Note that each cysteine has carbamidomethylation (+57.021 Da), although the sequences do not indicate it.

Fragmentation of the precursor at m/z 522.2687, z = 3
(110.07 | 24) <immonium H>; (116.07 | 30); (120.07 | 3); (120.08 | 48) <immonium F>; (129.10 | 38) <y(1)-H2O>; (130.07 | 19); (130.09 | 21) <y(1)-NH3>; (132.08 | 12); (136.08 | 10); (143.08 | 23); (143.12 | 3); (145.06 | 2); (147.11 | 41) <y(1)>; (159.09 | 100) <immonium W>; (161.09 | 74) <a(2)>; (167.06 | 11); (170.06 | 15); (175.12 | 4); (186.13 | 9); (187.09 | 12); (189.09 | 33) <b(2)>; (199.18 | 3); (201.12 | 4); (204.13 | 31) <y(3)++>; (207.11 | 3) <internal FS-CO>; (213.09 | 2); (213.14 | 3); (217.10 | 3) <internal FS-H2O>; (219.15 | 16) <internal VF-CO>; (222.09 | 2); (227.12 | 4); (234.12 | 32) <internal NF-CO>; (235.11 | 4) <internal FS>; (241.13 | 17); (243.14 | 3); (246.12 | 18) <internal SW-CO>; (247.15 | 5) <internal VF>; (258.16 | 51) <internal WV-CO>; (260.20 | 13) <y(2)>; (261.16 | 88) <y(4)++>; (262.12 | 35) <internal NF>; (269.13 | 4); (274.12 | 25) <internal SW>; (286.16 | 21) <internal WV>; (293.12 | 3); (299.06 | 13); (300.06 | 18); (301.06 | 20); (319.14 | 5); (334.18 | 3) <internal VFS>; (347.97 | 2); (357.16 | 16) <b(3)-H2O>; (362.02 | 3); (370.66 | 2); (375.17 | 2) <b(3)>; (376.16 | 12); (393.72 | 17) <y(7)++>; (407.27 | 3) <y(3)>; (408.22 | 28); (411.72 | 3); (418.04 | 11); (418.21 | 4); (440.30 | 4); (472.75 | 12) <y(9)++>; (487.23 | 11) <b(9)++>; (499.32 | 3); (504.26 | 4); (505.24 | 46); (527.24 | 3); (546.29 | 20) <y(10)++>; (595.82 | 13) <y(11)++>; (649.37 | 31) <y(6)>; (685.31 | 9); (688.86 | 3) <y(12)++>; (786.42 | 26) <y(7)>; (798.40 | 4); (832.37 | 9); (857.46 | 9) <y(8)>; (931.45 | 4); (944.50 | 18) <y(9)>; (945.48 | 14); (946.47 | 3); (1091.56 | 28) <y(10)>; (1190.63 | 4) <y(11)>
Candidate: TSWVFSAHGANFLK
Match probability: 99%
Modified residues: none | Chemical formula: C74H105N19O19 | Monoisotopic mass: 1563.7834 Da | Mass error: +0.5 ppm | Share of listed intensity explained: 69% | Cleavages seen: 12 of 13 | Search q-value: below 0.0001 | Source protein: dTDP-4-dehydrorhamnose reductase (Pden_2120, A1B3W8) | Location: 145-158 | Precursor neutral mass: 1563.784 Da

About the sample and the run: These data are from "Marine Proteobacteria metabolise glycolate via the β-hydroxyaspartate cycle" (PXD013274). The sample analysed here came from Paracoccus denitrificans PD1222. Proteolytic enzyme: trypsin. Instrument for these spectra: Q Exactive.